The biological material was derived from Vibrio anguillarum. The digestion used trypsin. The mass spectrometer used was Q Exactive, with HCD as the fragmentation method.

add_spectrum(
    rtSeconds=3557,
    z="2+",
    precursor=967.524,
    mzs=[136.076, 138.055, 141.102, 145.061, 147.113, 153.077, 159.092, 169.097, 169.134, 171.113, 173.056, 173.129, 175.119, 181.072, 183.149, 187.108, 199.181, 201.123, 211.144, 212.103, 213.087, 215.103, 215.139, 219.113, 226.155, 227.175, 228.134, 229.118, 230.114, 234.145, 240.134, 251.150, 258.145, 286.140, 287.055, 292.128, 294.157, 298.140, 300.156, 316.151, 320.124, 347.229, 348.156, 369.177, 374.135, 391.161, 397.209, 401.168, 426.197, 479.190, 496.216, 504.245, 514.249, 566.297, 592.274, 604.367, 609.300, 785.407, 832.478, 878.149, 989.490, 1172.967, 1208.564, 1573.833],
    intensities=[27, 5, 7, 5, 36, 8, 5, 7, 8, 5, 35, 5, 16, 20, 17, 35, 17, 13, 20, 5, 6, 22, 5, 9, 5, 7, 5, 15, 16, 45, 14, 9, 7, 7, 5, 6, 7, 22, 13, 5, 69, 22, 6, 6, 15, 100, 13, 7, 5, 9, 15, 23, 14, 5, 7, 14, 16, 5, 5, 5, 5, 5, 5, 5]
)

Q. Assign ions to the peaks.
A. y1 +K at 147.11, y2 +S at 234.15, y3 +L at 347.23, y6 +ASV at 604.37, y8 +ID at 832.48, b1 +[Carbamyl]-E at 173.06, b2 +F at 320.12, b3 +A at 391.16, b4 +L at 504.25, b8 at 989.49, b14-H2O²⁺ at 785.41, a1 at 145.06, a2 at 292.13, int. SV-H2O at 169.10, int. LS-CO at 173.13, int. SV at 187.11, int. LL-CO at 199.18, int. LS at 201.12, int. FA at 219.11, int. LL at 227.18, int. LD at 229.12, int. KE-H2O at 240.13, int. KE at 258.15, int. IDA at 300.16

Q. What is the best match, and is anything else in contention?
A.
1. [Carbamyl]-EFALLDKEIIDASVLSK, probable

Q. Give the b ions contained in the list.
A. b1, b2, b3, b4 and b8.

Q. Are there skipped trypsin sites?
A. 1, namely after K7.

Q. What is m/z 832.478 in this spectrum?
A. m/z 832.478, ion y8, the last 8 residues (IDASVLSK), charge 1+.

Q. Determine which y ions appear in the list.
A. y1, y2, y3, y6 and y8.